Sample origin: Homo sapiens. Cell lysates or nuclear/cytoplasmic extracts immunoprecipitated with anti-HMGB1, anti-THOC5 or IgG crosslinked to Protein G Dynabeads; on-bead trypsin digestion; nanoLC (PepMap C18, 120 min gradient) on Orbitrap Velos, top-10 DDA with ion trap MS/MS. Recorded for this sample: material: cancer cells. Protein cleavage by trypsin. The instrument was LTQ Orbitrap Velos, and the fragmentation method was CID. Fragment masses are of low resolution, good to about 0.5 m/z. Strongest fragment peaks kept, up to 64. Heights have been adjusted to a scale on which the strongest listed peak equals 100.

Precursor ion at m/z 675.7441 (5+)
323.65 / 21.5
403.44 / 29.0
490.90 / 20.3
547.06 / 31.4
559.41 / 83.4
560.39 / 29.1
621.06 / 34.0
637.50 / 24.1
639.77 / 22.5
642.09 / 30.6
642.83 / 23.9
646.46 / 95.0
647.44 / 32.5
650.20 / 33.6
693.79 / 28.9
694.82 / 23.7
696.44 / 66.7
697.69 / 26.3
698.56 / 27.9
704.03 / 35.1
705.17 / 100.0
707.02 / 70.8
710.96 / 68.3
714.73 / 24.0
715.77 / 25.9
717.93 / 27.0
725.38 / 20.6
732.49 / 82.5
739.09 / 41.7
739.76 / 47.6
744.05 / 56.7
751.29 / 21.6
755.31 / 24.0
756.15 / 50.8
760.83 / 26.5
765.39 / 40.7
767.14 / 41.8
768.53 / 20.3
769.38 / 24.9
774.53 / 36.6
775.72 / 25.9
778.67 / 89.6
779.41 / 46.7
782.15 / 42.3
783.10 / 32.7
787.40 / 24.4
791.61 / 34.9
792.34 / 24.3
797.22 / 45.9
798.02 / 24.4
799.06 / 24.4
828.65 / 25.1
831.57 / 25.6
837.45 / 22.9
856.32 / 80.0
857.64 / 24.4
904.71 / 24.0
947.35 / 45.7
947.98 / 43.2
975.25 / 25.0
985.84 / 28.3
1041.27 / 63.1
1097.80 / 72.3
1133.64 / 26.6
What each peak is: 323.65 is y(6) 2+, 403.44 is y(3), 559.41 is y(5), 560.39 is y(5) isotope, 646.46 is y(6), 647.44 is y(6) isotope, 717.93 is b(13) 2+, 791.61 is b(14) 2+, 792.34 is y(7)-NH3, 799.06 is b(21) 3+, 856.32 is b(23) 3+, 1041.27 is b(18) 2+, 1097.80 is b(19) 2+
Ranking:
1. FVADGIFKAELNEFLTRELAEDGYSGVEVR (prob. 90%)
Modifications: none; Chemical formula: C152H232N38O49; Monoisotopic mass: 3373.6830 Da; Precursor mass error: +0.3 ppm; Intensity explained: 25%; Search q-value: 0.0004; From protein: Small ribosomal subunit protein uS3 (RPS3, P23396); Protein positions: 11-40; Species: Homo sapiens; Observed mass: 3373.684 Da; Order taken from the database: F1-E13, L15-E18, A20-E21, D22-G23, G26-V27, E28-R30